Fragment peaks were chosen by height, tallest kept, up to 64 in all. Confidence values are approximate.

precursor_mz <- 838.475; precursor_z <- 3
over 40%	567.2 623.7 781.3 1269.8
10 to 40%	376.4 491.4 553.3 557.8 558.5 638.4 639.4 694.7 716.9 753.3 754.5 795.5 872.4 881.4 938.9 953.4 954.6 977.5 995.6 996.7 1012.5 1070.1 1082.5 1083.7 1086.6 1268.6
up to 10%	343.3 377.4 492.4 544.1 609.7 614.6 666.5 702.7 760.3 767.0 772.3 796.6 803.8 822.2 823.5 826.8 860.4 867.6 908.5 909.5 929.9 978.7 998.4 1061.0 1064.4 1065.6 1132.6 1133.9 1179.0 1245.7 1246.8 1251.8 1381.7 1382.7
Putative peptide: (tmt)-LPILELSHIWELSDFDK(tmt) (confidence 99%)
Molecular formula: C113[13C]8H187N23[15N]2O32 | Theoretical neutral mass: 2512.3983 Da | Matched intensity: 73% | Backbone bonds with an ion: 14 of 16 | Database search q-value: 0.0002 | Protein: RalBP1-associated Eps domain-containing protein 1 (REPS1, Q96D71) | Residues: 318-334 | Protein's organism: Homo sapiens | Precursor neutral mass: 2512.403 Da
Peak annotations:
781.3,b11++
623.7,b9++
567.2,b8++
938.9,b14++
638.4,y3
716.9,b10++
1268.6,y8
1070.1,b16++
557.8,b8-H2O++
376.4,y1
953.4,y6
553.3,b3
753.3,y4
995.6,b7
872.4,b13-H2O++ or b13-NH3++
881.4,b13++
1082.5,y7
795.5,b5
1012.5,b15++
491.4,y2
977.5,b7-H2O
754.5,y4 13C
639.4,y3 13C
908.5,b6
760.3,y10++
796.6,b5 13C
343.3,b1
909.5,b6 13C
666.5,b4
1381.7,y9
377.4,y1 13C
1245.7,b9
1064.4,y7-H2O
1132.6,b8
860.4,y12++
492.4,y2 13C

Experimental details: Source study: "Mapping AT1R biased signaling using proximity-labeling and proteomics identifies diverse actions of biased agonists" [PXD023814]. Biological source: Homo sapiens. Protein cleavage by trypsin. Fragmentation was carried out by CID. Fragment m/z values are accurate only to about 0.5.